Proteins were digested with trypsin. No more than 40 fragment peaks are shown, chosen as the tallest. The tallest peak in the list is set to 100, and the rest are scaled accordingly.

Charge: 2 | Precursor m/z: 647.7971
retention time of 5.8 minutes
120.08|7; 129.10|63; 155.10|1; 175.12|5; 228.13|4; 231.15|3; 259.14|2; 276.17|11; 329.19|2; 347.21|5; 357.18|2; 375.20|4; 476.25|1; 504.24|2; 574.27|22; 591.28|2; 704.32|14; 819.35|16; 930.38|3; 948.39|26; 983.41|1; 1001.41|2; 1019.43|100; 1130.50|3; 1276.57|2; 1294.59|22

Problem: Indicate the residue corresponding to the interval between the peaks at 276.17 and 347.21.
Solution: Gap 71.04: alanine (A), residue mass 71.04.

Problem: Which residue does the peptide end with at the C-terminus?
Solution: R (arginine).

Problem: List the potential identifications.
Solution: FKAEDEAEAER
Confidence: 99%

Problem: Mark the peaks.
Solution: 120.08 -> imm(F); 175.12 -> y1; 259.14 -> b2-NH3; 276.17 -> b2; 329.19 -> b3-H2O; 347.21 -> b3; 375.20 -> y3; 476.25 -> b4; 504.24 -> y4; 574.27 -> y10 2+; 591.28 -> b5; 704.32 -> y6; 819.35 -> y7; 930.38 -> y8-H2O; 948.39 -> y8; 1001.41 -> y9-H2O; 1019.43 -> y9; 1130.50 -> y10-NH3; 1294.59 -> p

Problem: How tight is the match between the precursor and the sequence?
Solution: Using the theoretical m/z of 647.7991, one obtains an error of -3.1 ppm.

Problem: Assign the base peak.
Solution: The ion at m/z 1019.43 is y9, corresponding to the last 9 residues (AEDEAEAER), charge 1+.

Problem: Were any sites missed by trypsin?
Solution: After K2; 1 in total.